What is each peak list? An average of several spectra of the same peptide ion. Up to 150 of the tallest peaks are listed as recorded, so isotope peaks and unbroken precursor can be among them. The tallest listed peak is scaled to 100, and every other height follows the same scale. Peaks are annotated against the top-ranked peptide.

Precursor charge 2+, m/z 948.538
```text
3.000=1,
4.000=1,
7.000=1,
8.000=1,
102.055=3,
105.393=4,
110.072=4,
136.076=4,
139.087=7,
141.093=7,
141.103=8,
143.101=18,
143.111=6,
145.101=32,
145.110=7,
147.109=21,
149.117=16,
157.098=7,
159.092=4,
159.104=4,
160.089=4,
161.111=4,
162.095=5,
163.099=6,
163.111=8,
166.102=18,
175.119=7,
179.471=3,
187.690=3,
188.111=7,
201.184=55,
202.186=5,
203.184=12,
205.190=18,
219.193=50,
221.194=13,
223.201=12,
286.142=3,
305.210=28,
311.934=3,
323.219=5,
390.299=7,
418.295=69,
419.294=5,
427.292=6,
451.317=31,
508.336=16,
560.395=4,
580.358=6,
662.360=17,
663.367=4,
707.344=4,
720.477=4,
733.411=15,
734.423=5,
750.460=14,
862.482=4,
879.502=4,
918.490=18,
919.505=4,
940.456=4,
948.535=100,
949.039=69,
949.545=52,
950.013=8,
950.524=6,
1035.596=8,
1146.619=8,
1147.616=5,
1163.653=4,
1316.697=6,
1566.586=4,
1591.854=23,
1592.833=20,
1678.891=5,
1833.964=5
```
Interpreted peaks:
y1 +K[iTRAQ8plex] 451.317
y2 +E 580.358
y4 +GI 750.460
y5 +E 879.502
y7 +GV 1035.596
y8 +Q 1163.653
b1 +[iTRAQ8plex]-L 418.295
b3 +WE 733.411
b5 +QG 918.490
b7 +VE 1146.619
b9 +GI 1316.697
y5-NH3 862.482
a1 390.299
precursor^2+ 948.535
int GVE 286.142
E immonium 102.055
W immonium 159.092
whole tag 305.210
b1 13C 419.294
b3 13C 734.423
b5 13C 919.505
precursor^2+ 13C 949.039
precursor^2+ 13C2 949.545
b7 13C 1147.616
Likeliest peptide: [iTRAQ8plex]-LWEQGVEGIEK[iTRAQ8plex] (0.99)
Modifications: an iTRAQ 8-plex tag on the N-terminus and an iTRAQ 8-plex tag on K11
Chemical formula: C72[13C]14H138N20[15N]2O25
Monoisotopic mass: 1895.0614 Da
Cleavages seen: 8 of 10
Organism: Escherichia coli

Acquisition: Organism of origin: Escherichia coli. Spectra were acquired by HCD fragmentation.